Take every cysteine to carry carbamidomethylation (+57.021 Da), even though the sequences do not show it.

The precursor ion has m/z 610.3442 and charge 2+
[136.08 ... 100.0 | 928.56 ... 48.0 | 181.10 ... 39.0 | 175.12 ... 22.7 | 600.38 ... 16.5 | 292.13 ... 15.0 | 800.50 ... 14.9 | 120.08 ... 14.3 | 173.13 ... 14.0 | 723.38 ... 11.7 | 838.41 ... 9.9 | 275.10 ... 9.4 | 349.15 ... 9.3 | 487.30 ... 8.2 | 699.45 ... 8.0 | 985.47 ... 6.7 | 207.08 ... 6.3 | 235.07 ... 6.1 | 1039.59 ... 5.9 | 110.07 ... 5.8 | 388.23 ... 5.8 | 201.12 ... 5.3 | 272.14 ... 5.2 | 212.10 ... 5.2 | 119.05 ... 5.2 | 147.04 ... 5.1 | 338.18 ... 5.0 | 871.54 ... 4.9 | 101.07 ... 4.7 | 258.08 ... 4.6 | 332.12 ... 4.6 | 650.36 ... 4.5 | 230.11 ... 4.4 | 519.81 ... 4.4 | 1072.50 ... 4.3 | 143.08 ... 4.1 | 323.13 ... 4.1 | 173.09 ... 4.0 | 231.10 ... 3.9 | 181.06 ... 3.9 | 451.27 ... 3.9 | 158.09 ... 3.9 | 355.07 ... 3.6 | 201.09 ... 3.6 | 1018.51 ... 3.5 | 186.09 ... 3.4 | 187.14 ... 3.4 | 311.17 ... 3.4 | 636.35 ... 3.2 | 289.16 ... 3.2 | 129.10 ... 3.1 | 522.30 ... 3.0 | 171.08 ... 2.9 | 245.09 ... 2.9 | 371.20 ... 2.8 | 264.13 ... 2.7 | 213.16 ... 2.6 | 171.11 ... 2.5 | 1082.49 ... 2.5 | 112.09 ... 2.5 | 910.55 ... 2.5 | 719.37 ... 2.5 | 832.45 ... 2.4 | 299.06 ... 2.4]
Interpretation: YQGATVLVVNR 99%
Formula: C54H90N16O16
Monoisotopic mass: 1218.6721 Da
Error: +1.5 ppm
Intensity explained: 64%
Bond coverage: 9 of 10
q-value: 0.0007
Termini: one end was not made by the enzyme
Residues the ladder does not order: Y1-Q2
Peak annotations:
[136.08 ... 100.0 imm(Y) | 928.56 ... 48.0 y9+ | 181.10 ... 39.0 ? | 175.12 ... 22.7 y1+ | 600.38 ... 16.5 y5+ | 292.13 ... 15.0 b2+ | 800.50 ... 14.9 y7+ | 120.08 ... 14.3 ? | 173.13 ... 14.0 TV-CO internal | 723.38 ... 11.7 ? | 838.41 ... 9.9 ? | 275.10 ... 9.4 b2-NH3+ | 349.15 ... 9.3 b3+ | 487.30 ... 8.2 y4+ | 699.45 ... 8.0 y6+ | 985.47 ... 6.7 ? | 207.08 ... 6.3 ? | 235.07 ... 6.1 ? | 1039.59 ... 5.9 y10-NH3+ | 110.07 ... 5.8 ? | 388.23 ... 5.8 y3+ | 201.12 ... 5.3 TV internal | 272.14 ... 5.2 y2-NH3+ | 212.10 ... 5.2 GAT-H2O internal | 119.05 ... 5.2 ? | 147.04 ... 5.1 ? | 338.18 ... 5.0 ? | 871.54 ... 4.9 y8+ | 101.07 ... 4.7 imm(Q) | 258.08 ... 4.6 ? | 332.12 ... 4.6 b3-NH3+ | 650.36 ... 4.5 ? | 230.11 ... 4.4 GAT internal | 519.81 ... 4.4 y10-H2O++ | 1072.50 ... 4.3 ? | 143.08 ... 4.1 ? | 323.13 ... 4.1 ? | 173.09 ... 4.0 AT internal | 231.10 ... 3.9 ? | 181.06 ... 3.9 ? | 451.27 ... 3.9 ? | 158.09 ... 3.9 y1-NH3+ | 355.07 ... 3.6 ? | 201.09 ... 3.6 ? | 1018.51 ... 3.5 ? | 186.09 ... 3.4 QG internal | 187.14 ... 3.4 ? | 311.17 ... 3.4 ? | 636.35 ... 3.2 ? | 289.16 ... 3.2 y2+ | 129.10 ... 3.1 ? | 522.30 ... 3.0 ? | 171.08 ... 2.9 ? | 245.09 ... 2.9 ? | 371.20 ... 2.8 y3-NH3+ | 264.13 ... 2.7 a2+ | 213.16 ... 2.6 VL internal | 171.11 ... 2.5 ? | 1082.49 ... 2.5 ? | 112.09 ... 2.5 imm(R-NH3) | 910.55 ... 2.5 y9-H2O+ | 719.37 ... 2.5 ? | 832.45 ... 2.4 b8+ | 299.06 ... 2.4 ?]

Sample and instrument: This sample is of Synechococcus elongatus PCC 7942 = FACHB-805 origin. Experimental condition: strain: PCC 7942; material: isolated thylakoid membranes; genotype: wild type; medium: BG11; treatment: growth light (40 µmol photons m-2 s-1); time: 14 days. Enzyme used for proteolysis: trypsin. The spectra were recorded on Q Exactive.